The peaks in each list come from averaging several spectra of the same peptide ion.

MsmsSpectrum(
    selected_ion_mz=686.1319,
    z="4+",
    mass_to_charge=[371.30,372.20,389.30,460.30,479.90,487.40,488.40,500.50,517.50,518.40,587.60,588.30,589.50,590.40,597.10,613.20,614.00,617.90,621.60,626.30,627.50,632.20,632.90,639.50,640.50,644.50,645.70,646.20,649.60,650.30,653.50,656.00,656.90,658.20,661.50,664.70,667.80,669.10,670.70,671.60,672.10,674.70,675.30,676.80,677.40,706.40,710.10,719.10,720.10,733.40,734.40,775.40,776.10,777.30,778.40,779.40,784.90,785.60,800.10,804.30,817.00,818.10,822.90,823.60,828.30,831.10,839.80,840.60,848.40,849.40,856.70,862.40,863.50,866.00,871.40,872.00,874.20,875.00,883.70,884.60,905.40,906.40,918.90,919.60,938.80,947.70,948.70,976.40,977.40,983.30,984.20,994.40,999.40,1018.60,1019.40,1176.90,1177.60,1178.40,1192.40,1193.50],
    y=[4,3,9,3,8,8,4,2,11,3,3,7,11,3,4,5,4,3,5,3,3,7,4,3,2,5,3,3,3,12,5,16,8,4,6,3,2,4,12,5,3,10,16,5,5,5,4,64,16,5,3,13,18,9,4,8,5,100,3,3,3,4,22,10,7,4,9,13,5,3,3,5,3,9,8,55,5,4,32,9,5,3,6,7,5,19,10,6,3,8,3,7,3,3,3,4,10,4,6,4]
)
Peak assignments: 389.30: b3 | 517.50: y14+++ | 589.50: y16+++ | 656.00: y19+++ | 670.70: b19+++ or y12++ | 706.40: b6 | 719.10: y13++ | 733.40: y7 | 734.40: y7 iso1 | 775.40: y14++ | 822.90: b16++ or y24+++ | 839.80: y15++ | 848.40: b8 | 849.40: b8 iso1 | 862.40: y8 | 863.50: y8 iso1 | 866.00: b25+++ or y25-H2O+++ | 872.00: b17++ or y25+++ | 883.70: y16++ | 905.40: b9 | 906.40: b9 iso1 | 947.70: y18++ | 1177.60: y23++
Call: KFLPGYAAGASELPLKVHETAVMALK (0.99)
Modifications: none
Chemical formula: C127H205N31O34S
Bonds covered: 11 of 25
From protein: Vitellogenin-1 (VTG1, P87498)
Position in protein: 498-523
Species: Gallus gallus

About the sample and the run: Taxonomy: Gallus gallus. Fragmentation type: CID. Fragment tolerance: 0.5 m/z.